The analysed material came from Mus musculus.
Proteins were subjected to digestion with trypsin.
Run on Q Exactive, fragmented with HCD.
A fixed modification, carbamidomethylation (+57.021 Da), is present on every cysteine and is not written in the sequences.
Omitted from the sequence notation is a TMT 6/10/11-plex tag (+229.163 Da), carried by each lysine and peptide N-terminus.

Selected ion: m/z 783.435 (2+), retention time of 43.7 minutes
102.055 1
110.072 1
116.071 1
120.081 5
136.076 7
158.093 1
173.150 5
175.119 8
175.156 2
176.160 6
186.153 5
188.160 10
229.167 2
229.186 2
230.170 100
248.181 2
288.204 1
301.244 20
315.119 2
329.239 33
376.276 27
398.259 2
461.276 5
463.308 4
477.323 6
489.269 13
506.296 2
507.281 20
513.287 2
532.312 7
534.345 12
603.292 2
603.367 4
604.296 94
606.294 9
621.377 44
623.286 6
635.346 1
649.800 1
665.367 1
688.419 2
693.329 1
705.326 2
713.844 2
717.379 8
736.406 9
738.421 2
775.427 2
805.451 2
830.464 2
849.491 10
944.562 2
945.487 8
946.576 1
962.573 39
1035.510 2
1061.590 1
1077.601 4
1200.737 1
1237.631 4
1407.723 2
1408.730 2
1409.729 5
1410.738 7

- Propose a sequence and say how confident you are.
  VCN(+0.98)LIDSGTK (99%)

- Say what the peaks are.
  376.276 = y1 +K, 477.323 = y2 +T, 534.345 = y3 +G, 621.377 = y4 +S, 736.406 = y5 +D, 849.491 = y6 +I, 962.573 = y7 +L, 1077.601 = y8 +N(+0.98), 1237.631 = y9 +C, 329.239 = b1 +V, 489.269 = b2 +C, 604.296 = b3 +N(+0.98), 717.379 = b4 +L, 830.464 = b5 +I, 945.487 = b6 +D, 603.367 = y4-H2O, 944.562 = y7-H2O, 301.244 = a1, 461.276 = a2, 230.170 = cleaved tag

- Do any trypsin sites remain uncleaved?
  None present.

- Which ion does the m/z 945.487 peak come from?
  m/z 945.487 is assigned as b6, that is, the first 6 residues (VCNLID), charge 1+.

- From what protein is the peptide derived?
  Methylmalonate-semialdehyde/malonate-semialdehyde dehydrogenase [acylating], mitochondrial (Aldh6a1, Q9EQ20), residues 367 to 376.

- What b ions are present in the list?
  b1, b2, b3, b4, b5 and b6.